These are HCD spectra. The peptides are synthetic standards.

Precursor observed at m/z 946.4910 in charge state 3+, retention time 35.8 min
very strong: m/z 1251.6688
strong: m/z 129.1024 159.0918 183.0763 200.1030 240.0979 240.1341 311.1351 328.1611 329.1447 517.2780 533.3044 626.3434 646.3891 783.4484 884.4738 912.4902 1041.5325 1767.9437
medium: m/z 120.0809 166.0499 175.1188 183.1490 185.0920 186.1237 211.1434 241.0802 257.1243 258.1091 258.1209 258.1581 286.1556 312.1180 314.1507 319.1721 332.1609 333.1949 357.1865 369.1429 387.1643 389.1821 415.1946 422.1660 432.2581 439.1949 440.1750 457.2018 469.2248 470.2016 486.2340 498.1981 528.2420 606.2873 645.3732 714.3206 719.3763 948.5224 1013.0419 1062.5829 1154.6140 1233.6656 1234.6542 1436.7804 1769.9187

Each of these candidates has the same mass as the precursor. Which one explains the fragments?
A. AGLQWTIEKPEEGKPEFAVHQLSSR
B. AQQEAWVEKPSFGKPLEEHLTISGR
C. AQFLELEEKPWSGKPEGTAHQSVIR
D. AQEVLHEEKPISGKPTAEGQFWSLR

B = AQQEAWVEKPSFGKPLEEHLTISGR.

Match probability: 0.99
Explained peaks:
F immonium	120.0809
W immonium	159.0918
y_1	175.1188
b_2-17	183.0763
int PL-28	183.1490
int PS	185.0920
int GK	186.1237
b_2	200.1030
int PL	211.1434
int QE-18	240.0979
int QQ	257.1243
int QE	258.1091
int WV-28	258.1581
int WV	286.1556
b_3-17	311.1351
int PSF-18	314.1507
y_3	319.1721
b_3	328.1611
int QEA	329.1447
int PSF	332.1609
int FGK	333.1949
int EAW	387.1643
int PSFG	389.1821
int WVE	415.1946
y_4	432.2581
b_4-18	439.1949
b_4-17	440.1750
b_4	457.2018
int EAWV	486.2340
int PSFGK	517.2780
b_5	528.2420
y_5	533.3044
int PLEEH	606.2873
y_11^2	626.3434
y_6	646.3891
b_6	714.3206
int PLEEHL	719.3763
y_7	783.4484
y_16^2	884.4738
y_8	912.4902
y_17^2	948.5224
y_18^2	1013.0419
y_9	1041.5325
y_19^2	1062.5829
y_10	1154.6140
y_11-18	1233.6656
y_11-17	1234.6542
y_11	1251.6688
y_13	1436.7804
y_16	1767.9437